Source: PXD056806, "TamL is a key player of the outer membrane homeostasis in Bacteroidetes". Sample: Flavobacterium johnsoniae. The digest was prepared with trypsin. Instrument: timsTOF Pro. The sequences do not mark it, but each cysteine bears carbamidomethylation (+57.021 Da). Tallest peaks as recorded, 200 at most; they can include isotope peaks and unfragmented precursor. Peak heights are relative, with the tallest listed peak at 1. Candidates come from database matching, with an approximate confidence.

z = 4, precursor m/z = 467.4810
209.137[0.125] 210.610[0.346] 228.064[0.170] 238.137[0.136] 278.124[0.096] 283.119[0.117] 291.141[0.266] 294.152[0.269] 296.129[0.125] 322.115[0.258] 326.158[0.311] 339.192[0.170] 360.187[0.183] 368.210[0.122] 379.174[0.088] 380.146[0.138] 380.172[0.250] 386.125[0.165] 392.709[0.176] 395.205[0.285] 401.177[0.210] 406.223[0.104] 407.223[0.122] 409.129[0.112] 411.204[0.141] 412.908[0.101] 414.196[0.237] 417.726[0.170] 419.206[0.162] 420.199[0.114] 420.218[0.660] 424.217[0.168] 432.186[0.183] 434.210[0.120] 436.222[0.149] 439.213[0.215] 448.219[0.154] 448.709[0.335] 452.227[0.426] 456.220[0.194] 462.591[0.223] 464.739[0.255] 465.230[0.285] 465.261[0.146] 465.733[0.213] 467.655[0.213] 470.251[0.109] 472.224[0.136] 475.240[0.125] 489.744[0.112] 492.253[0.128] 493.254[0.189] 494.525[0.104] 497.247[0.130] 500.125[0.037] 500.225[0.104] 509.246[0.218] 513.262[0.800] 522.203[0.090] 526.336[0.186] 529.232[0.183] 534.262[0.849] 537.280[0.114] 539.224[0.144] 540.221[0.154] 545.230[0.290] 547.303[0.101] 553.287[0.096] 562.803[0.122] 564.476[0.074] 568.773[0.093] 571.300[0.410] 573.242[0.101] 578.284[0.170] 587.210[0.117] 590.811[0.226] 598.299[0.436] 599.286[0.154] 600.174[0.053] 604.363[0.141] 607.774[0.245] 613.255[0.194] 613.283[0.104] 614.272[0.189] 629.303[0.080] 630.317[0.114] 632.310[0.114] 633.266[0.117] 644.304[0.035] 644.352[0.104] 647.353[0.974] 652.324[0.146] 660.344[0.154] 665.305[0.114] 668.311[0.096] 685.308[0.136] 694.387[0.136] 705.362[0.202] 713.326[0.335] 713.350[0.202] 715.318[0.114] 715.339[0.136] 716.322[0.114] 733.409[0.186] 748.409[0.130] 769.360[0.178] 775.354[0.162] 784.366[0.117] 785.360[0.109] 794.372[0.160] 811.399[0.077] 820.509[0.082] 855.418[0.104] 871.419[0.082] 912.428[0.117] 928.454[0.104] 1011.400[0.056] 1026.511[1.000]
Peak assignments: y4+ = 420.218 | y4++ = 210.610 | y5+ +N = 534.262 | y6+ +I = 647.353 | y7++ +H = 392.709 | y8++ +S = 436.222 | y9+ +G = 928.454 | y9++ = 464.739 | y10++ +P = 513.262 | b4+ = 395.205 | b5+ +G = 452.227 | b6+ +F = 599.286 | b7+ +N = 713.326 | y6-NH3+ = 630.317 | y9-NH3++ = 456.220 | y11-H2O++ = 568.773 | b3-H2O+ = 278.124 | b5-H2O+ = 434.210 | b6-H2O++ = 291.141 | b14-H2O++ = 715.339 | a6+ = 571.300 | int PGSH = 379.174 | int PGSHI = 492.253
Sequence: TGHVGFNEPGSHINSGTR
ID confidence: 0.90
Close rivals: none
Modifications: none; Chemical formula: C78H119N27O27; Monoisotopic mass: 1865.8769 Da; Cleavages seen: 11 of 17; From protein: Glucosamine-6-phosphate deaminase (nagB, A0A1M5IBR7); Location: 192-209; Neutral mass: 1865.895 Da; Order not fixed by the main ion series: T1-V4, S15-R18